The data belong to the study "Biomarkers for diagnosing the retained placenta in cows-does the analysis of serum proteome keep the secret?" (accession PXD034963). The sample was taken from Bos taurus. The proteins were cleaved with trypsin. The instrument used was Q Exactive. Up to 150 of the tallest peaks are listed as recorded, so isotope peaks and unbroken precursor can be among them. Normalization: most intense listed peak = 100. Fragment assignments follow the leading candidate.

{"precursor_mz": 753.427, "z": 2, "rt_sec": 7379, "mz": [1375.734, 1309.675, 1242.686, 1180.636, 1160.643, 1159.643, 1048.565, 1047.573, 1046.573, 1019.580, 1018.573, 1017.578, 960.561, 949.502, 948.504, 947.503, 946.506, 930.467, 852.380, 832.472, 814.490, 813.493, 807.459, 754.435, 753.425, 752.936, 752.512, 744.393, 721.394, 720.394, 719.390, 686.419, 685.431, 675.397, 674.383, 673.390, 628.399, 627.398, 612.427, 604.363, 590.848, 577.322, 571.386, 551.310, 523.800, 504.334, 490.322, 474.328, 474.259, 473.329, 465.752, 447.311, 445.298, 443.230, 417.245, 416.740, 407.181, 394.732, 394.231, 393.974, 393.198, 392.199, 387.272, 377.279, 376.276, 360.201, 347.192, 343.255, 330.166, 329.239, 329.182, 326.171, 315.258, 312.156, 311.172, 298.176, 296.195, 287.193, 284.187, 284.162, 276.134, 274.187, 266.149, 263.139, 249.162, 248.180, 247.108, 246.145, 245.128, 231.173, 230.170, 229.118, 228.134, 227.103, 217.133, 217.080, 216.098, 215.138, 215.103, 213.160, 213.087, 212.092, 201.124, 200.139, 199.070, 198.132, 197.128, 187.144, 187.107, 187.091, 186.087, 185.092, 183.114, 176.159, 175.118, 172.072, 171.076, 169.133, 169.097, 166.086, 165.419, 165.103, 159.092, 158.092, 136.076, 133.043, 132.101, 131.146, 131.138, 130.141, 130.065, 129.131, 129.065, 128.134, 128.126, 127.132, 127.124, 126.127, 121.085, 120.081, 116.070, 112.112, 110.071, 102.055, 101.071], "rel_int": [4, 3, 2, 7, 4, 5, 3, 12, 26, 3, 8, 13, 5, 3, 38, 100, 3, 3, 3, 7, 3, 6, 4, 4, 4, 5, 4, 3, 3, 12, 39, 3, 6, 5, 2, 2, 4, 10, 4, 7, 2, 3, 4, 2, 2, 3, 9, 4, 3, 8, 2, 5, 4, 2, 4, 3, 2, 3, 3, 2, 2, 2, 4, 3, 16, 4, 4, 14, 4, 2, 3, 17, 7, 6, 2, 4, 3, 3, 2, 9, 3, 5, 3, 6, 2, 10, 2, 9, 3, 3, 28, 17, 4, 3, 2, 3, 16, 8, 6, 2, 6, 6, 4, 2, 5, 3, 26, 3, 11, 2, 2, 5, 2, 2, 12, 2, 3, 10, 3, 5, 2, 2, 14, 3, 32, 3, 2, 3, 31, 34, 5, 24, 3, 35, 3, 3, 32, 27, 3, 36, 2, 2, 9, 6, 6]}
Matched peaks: 132.101 y1 | 246.145 y2 | 347.192 y3 | 343.255 b1 | 490.322 b2 | 604.363 b3 | 719.390 b4 | 832.472 b5 | 947.503 b6 | 1046.573 b7 | 1159.643 b8 | 228.134 y2-H2O | 229.118 y2-NH3 | 329.182 y3-H2O | 330.166 y3-NH3 | 930.467 b6-NH3 | 1242.686 b9-H2O | 315.258 a1 | 1018.573 a7 | 753.425 parent 2+ | 120.081 imm F | 230.170 whole tag | 126.127 reporter ion | 127.124 reporter ion | 127.132 reporter ion | 128.126 reporter ion | 128.134 reporter ion | 129.131 reporter ion | 130.141 reporter ion | 131.138 reporter ion | 131.146 reporter ion | 121.085 imm F M+1 | 231.173 whole tag M+1 | 720.394 b4 M+1 | 721.394 b4 M+2 | 948.504 b6 M+1 | 949.502 b6 M+2 | 1019.580 a7 M+1 | 1047.573 b7 M+1 | 1160.643 b8 M+1
Leading candidate: (tmt)-LFNDLDVLTNL, probability 99%
Mods: a TMT 6/10/11-plex tag on the N-terminus
Molecular formula: C66[13C]4H113N14[15N]O21
Matched intensity: 54%